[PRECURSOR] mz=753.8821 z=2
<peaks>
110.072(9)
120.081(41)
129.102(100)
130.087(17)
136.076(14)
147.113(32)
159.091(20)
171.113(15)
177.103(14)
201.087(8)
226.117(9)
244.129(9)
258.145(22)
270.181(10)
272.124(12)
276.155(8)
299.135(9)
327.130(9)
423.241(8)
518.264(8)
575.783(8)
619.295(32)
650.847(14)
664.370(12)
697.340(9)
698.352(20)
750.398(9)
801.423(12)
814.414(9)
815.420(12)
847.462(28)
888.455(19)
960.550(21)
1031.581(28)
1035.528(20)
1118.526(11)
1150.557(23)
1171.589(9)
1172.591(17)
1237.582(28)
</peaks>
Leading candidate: LGVSN(deam)FSHFQIEK - high
Calculated monoisotopic mass: 1505.7514 Da
Matched intensity: 64%
Backbone bonds with an ion: 11 of 12
Species: Homo sapiens
Marked peaks: immonium H = 110.072, immonium F = 120.081, y1-H2O = 129.102, y1-NH3 = 130.087, y1 = 147.113, b2 = 171.113, internal GVS-H2O = 226.117, internal GVS = 244.129, y2-H2O = 258.145, b3 = 270.181, y2 = 276.155, y8++ = 518.264, y9++ = 575.783, y10++ = 619.295, y5 = 664.370, y12++ = 697.340, y6 = 801.423, y7 = 888.455, y8 = 1035.528, b10 = 1118.526, y9 = 1150.557, y10 = 1237.582

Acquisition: Sample organism: Homo sapiens. Conditions of this sample: run type: fraction series; strain: MHCC97H; material: cells; health: hepatocellular carcinoma; method: Q Exactive, data-dependent LC-MS/MS; fraction: fraction 12. Precursor fragmentation: HCD.